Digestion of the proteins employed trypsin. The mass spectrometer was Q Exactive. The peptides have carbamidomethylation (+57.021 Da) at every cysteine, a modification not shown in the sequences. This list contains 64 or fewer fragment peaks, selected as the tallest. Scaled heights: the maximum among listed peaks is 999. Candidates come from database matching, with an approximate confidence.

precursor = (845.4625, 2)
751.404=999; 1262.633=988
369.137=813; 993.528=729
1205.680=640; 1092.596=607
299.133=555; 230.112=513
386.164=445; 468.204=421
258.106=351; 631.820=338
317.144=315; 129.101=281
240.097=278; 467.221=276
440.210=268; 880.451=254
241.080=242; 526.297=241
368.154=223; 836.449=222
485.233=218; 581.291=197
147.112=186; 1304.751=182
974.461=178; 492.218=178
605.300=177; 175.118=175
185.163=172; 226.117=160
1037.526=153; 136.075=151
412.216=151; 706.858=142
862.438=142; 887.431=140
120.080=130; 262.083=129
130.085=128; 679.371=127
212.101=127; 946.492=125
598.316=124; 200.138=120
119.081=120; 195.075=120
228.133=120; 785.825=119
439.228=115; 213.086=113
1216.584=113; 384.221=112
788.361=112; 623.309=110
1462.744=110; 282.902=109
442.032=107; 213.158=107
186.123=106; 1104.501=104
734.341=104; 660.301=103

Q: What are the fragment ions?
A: 147.112 is y1 +K; 526.297 is y4 +HEL; 751.404 is y6 +PQ; 880.451 is y7 +E; 993.528 is y8 +L; 1092.596 is y9 +V; 1205.680 is y10 +L; 1304.751 is y11 +V; 258.106 is b2 +QE; 386.164 is b3 +Q; 485.233 is b4 +V; 598.316 is b5 +L; 129.101 is y1-H2O; 130.085 is y1-NH3; 862.438 is y7-H2O; 240.097 is b2-H2O; 241.080 is b2-NH3; 368.154 is b3-H2O; 369.137 is b3-NH3; 467.221 is b4-H2O; 468.204 is b4-NH3; 581.291 is b5-NH3; 679.371 is b6-H2O; 706.858 is b12-H2O++; 230.112 is a2; 836.449 is p-H2O++; 185.163 is VL-CO internal; 200.138 is QV-CO internal; 213.158 is VL internal; 226.117 is PQ internal; 228.133 is QV internal; 492.218 is EPQH internal; 605.300 is PQHEL internal

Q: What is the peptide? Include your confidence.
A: QEQVLVLEPQHELK - almost certain

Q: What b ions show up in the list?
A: b2, b3, b4 and b5.

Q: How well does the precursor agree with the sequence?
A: Calc. m/z 845.4621, error +0.4 ppm.

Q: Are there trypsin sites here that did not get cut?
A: It has none.

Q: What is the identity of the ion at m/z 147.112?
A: Identity of m/z 147.112: y1 - the last residue (K), charge 1+.